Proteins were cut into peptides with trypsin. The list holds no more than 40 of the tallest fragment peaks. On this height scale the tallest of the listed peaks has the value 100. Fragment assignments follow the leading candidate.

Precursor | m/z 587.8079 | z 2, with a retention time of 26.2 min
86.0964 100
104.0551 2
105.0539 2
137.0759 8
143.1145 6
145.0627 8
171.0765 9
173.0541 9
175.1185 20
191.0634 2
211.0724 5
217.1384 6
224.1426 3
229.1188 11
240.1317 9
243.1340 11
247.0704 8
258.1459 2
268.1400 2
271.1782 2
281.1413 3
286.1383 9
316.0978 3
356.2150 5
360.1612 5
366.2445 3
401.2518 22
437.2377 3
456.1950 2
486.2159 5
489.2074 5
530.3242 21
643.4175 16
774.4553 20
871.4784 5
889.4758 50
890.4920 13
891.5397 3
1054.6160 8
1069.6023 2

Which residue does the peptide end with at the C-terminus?
It is arginine (R).

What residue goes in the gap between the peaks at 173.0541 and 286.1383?
The gap equals 113.0842 and corresponds to leucine or isoleucine (L/I), which has a residue mass of 113.0841.

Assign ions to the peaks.
175.1185: y1 +R
530.3242: y4 +ELL
643.4175: y5 +I
774.4553: y6 +M
889.4758: y7 +D
173.0541: b2 +DG
286.1383: b3 +I
271.1782: y2-NH3
871.4784: y7-H2O
145.0627: a2
258.1459: a3
229.1188: internal-ID
243.1340: internal-IE
247.0704: internal-DM
356.2150: internal-IEL
360.1612: internal-IDM
86.0964: immonium L/I
104.0551: immonium M
890.4920: y7 isotope

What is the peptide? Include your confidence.
DGIDMIELLR (almost certain, 99%)